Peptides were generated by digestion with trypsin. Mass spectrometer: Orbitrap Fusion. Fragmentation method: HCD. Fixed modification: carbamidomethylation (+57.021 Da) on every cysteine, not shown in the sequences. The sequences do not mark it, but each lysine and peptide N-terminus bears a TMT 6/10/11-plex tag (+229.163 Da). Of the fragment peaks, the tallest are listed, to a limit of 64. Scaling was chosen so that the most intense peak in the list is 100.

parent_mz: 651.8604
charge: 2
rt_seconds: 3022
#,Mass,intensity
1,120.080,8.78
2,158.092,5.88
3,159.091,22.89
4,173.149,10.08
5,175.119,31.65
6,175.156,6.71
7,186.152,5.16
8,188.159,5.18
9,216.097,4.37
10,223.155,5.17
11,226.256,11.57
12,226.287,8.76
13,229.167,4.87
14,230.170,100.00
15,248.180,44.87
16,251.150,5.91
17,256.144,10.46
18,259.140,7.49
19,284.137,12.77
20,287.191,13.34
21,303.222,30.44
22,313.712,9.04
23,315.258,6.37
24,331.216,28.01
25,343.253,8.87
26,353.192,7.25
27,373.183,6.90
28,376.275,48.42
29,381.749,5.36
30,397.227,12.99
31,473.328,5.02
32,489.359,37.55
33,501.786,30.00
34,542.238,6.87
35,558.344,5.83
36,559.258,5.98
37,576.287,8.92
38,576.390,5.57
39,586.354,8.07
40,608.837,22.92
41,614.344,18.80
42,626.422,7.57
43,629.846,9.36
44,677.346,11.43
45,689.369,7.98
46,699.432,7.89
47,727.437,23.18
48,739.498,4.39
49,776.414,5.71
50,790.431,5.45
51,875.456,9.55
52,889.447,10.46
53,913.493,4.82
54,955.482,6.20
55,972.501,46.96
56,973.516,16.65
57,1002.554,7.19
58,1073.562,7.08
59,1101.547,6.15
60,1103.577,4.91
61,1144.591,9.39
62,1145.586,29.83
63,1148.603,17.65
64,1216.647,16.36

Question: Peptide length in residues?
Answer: Its length is 8 residues.

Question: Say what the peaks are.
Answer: 175.119 [y1] | 576.287 [y4] | 689.369 [y5] | 875.456 [y6] | 972.501 [y7] | 331.216 [b1] | 614.344 [b3] | 727.437 [b4] | 158.092 [y1-NH3] | 259.140 [y2-NH3] | 373.183 [y3-NH3] | 559.258 [y4-NH3] | 955.482 [y7-NH3] | 303.222 [a1] | 586.354 [a3] | 699.432 [a4] | 159.091 [imm. W] | 230.170 [cleaved tag]

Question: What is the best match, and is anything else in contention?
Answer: TPWLWNTR [0.99]

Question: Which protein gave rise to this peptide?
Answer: Ceramide synthase 6 (CERS6, Q6ZMG9), residues 156 to 163.

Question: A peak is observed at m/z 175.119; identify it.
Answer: What appears at m/z 175.119 is y1, namely the last residue (R), charge 1+.